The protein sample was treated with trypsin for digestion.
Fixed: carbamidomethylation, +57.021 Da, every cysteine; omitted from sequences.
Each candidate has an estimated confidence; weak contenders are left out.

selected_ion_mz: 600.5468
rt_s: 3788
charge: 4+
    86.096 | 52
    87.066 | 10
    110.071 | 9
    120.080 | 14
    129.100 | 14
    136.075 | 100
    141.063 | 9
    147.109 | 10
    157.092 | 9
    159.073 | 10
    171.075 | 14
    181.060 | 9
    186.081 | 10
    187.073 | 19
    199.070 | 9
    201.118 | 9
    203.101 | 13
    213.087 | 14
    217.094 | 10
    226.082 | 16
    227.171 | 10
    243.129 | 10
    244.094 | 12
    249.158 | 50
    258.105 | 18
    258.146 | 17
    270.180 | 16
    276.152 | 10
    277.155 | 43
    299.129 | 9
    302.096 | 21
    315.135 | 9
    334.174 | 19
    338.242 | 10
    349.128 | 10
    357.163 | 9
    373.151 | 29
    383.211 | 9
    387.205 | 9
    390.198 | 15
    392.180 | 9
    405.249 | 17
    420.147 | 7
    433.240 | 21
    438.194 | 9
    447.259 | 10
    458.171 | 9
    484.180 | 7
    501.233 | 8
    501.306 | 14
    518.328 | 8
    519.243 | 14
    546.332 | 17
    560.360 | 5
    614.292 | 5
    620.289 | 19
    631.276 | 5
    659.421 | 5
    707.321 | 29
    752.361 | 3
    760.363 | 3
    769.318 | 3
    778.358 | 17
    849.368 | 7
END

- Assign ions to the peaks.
  - y1 +K, 147.109
- y2 +E, 276.152
- y3 +N, 390.198
- y4 +E, 519.243
- y5 +T, 620.289
- y6 +S, 707.321
- y7 +A, 778.358
- y8 +A, 849.368
- b2 +YL, 277.155
- b3 +G, 334.174
- b4 +V, 433.240
- b5 +L, 546.332
- b6 +L, 659.421
- y1-H2O, 129.100
- y2-H2O, 258.146
- y4-H2O, 501.233
- y7-H2O, 760.363
- a2, 249.158
- a4, 405.249
- a5, 518.328
- internal-AS-H2O, 141.063
- internal-AS, 159.073
- internal-DA, 187.073
- internal-EN-H2O, 226.082
- internal-LL, 227.171
- internal-EN, 244.094
- internal-ADA, 258.105
- internal-LGV, 270.180
- internal-DAD, 302.096
- internal-ENA, 315.135
- internal-LYD, 392.180
- imm. L/I, 86.096
- imm. Y, 136.075

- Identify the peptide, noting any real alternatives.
  YLGVLLYDADAIENAASTENEK
Confidence: firm, 99%
Alternative assignments: none

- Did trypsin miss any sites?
  No site was missed.

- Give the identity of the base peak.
  m/z 136.075 is imm. Y: the immonium ion of tyrosine.

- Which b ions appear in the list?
  b2, b3, b4, b5 and b6.